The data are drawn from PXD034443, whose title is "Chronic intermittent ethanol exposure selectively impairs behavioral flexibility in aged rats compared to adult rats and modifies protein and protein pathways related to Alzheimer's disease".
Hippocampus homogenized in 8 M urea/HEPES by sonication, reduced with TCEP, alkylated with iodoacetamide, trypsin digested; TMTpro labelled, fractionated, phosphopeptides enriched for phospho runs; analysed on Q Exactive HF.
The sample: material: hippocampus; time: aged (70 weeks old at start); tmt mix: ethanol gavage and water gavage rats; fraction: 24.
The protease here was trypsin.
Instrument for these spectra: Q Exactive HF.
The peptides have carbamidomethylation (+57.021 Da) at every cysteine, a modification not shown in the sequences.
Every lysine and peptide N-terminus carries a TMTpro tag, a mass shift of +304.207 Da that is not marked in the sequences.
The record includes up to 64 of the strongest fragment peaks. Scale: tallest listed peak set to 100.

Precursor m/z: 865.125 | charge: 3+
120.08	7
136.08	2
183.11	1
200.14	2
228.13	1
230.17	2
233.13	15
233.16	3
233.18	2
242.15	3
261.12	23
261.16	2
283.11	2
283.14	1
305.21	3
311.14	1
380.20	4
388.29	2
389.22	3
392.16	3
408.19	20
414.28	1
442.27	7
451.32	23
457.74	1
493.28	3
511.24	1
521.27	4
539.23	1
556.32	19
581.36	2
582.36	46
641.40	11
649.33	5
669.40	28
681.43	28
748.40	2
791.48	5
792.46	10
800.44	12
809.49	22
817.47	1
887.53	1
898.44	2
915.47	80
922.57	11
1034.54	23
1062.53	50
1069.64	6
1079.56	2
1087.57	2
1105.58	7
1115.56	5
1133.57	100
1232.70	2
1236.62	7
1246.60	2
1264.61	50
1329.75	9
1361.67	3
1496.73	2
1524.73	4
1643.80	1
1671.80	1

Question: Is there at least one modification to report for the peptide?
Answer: None.

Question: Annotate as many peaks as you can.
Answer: y1 +K at 451.32 | y2 +M at 582.36 | y3 +V at 681.43 | y4 +Q at 809.49 | y5 +I at 922.57 | y6 +F at 1069.64 | y7 +Y at 1232.70 | y8 +P at 1329.75 | b1 +H at 442.27 | b2 +N at 556.32 | b3 +I at 669.40 | b4 +M at 800.44 | b5 +D at 915.47 | b6 +F at 1062.53 | b7 +A at 1133.57 | b8 +M at 1264.61 | b9 +P at 1361.67 | b10 +Y at 1524.73 | b11 +F at 1671.80 | y4-H2O at 791.48 | y4-NH3 at 792.46 | b5-NH3 at 898.44 | b7-H2O at 1115.56 | b8-H2O at 1246.60 | a1 at 414.28 | a3 at 641.40 | a6 at 1034.54 | a7 at 1105.58 | a8 at 1236.62 | a10 at 1496.73 | a11 at 1643.80 | int(NI-CO) at 200.14 | int(NI) at 228.13 | int(PY-CO) at 233.13 | int(FI-CO) at 233.16 | int(IQ) at 242.15 | int(PY) at 261.12 | int(FI) at 261.16 | int(YF-CO) at 283.14 | int(YF) at 311.14 | int(FIQ) at 389.22 | int(MPY) at 392.16 | int(PYF) at 408.19 | int(PYFI) at 521.27 | int(MPYF) at 539.23 | int(PYFIQ) at 649.33 | int(PYFIQV) at 748.40 | imm. F at 120.08 | imm. Y at 136.08 | tag ion at 305.21

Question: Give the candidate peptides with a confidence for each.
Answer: HNIMDFAMPYFIQVMK
Estimated probability: 99%

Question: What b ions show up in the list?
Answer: b1, b2, b3, b4, b5, b6, b7, b8, b9, b10 and b11.

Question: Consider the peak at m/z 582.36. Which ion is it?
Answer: Peak m/z 582.36 -> y2: the last 2 residues (MK), charge 1+.

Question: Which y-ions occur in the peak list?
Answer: y1, y2, y3, y4, y5, y6, y7 and y8.